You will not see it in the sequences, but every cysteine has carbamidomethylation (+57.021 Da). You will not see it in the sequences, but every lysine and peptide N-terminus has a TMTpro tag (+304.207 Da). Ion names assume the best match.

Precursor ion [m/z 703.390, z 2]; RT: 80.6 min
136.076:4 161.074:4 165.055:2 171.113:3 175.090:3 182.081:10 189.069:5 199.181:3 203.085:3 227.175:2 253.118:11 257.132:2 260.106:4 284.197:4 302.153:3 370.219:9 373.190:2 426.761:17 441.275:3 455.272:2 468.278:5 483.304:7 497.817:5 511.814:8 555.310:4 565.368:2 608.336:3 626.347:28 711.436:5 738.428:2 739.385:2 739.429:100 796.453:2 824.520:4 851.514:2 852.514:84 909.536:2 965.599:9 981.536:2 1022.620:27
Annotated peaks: 739.429 b4; 852.514 b5; 626.347 b3; 1022.620 b7; 253.118 y2; 182.081 y1; 965.599 b6; 189.069 int GM; 468.278 b1; 711.436 a4; 161.074 int GM-CO; 824.520 a5; 284.197 int IIG; 260.106 int GMA; 136.076 imm(Y); 555.310 b2; 199.181 int LI-CO; 175.090 int MA-CO; 302.153 int IGM; 608.336 b3-H2O; 171.113 int IG; 203.085 int MA; 227.175 int LI; 373.190 int IGMA
Suggested sequence: YSALIIGMAY (confidence 99%)
Calculated mass: 1404.7648 Da
Explained intensity: 83%
Backbone bonds with an ion: 9 of 9
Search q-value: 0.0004
Source protein: ATP synthase F(0) complex subunit e, mitochondrial (Atp5me, Q06185)
Protein positions: 16-25
Protein's organism: Mus musculus
Neutral mass: 1404.765 Da
Cleavage: one end was not made by the enzyme
Order taken from the database: none

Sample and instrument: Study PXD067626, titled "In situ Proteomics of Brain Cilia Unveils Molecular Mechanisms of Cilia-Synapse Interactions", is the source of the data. Taxonomy: Mus musculus. Protease: trypsin. Frag. method: HCD.